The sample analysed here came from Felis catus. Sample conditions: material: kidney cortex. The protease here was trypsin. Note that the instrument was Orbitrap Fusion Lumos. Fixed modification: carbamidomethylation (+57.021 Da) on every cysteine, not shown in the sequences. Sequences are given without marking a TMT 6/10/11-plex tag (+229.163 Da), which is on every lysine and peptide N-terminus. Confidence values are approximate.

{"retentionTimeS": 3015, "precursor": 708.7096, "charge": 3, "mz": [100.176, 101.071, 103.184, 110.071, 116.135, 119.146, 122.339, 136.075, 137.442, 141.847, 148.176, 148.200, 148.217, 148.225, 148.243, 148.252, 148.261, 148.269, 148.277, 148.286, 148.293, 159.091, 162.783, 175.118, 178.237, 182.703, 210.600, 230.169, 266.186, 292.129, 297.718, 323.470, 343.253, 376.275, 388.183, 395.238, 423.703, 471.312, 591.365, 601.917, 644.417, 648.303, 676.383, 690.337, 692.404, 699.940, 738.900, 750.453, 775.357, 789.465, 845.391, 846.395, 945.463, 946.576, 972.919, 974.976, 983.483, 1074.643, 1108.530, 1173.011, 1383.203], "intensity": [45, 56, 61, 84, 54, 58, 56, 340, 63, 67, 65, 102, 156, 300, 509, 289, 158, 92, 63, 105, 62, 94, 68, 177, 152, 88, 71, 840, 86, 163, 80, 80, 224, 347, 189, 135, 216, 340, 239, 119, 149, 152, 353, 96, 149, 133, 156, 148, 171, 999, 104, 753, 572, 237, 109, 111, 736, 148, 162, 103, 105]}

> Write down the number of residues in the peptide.
It has 14 residues.

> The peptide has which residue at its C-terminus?
Lysine, K.

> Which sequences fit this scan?
QCEQAVYQVPTSQK
Reliability: almost certain, 99%

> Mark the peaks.
101.071  imm(Q)
136.075  imm(Y)
230.169  tag ion
376.275  y1
395.238  y5^2
591.365  y3
775.357  b4
789.465  y5
846.395  b5
945.463  b6
1108.530  b7